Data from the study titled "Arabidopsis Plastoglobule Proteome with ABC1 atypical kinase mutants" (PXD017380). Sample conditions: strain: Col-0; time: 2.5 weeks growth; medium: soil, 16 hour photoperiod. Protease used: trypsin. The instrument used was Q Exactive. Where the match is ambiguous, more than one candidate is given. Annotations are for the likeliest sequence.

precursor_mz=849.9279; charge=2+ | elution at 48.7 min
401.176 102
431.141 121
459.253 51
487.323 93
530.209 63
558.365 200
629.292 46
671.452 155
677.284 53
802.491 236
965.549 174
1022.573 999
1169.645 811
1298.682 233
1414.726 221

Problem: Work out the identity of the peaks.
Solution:
y4: 487.32
y5: 558.37
y6: 671.45
y7: 802.49
y8: 965.55
y9: 1022.57
y10: 1169.65
y11: 1298.68
b5: 530.21
b6: 677.28
int(GEDE): 431.14

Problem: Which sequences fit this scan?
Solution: VGEDEFGYMLANILK (secure, 98%)

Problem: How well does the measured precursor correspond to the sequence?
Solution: Expected m/z 849.9240; deviation +4.6 ppm.